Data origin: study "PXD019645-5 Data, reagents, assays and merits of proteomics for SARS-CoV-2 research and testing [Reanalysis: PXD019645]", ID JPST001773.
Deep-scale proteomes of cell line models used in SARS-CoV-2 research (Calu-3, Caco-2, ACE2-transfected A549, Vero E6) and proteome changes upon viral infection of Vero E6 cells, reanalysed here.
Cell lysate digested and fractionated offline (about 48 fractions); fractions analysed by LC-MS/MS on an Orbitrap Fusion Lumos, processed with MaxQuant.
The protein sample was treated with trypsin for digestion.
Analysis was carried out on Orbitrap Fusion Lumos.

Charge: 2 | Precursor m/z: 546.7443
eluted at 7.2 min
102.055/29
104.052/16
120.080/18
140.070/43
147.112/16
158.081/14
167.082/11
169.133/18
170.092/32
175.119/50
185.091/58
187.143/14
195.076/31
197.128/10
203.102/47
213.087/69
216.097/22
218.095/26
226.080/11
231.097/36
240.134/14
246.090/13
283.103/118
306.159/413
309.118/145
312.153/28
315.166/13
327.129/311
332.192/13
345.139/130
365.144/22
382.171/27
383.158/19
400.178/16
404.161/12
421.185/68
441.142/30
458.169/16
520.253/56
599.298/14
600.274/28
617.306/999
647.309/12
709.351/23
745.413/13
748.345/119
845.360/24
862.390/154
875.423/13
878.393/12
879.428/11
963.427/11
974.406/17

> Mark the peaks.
[(175.119, "y1"), (306.159, "y2"), (421.185, "y3"), (520.253, "y4"), (617.306, "y5"), (748.345, "y6"), (862.390, "y7"), (963.427, "y8"), (231.097, "b2"), (345.139, "b3"), (404.161, "y3-NH3"), (599.298, "y5-H2O"), (600.274, "y5-NH3"), (845.360, "y7-NH3"), (213.087, "b2-H2O"), (327.129, "b3-H2O"), (458.169, "b4-H2O"), (102.055, "a1"), (203.102, "a2"), (169.133, "int. PV-CO"), (197.128, "int. PV"), (216.097, "int. TN"), (218.095, "int. NM-CO"), (246.090, "int. NM"), (312.153, "int. PVD"), (104.052, "immonium M")]

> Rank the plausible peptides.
{"ETNMPVDMR": "99%"}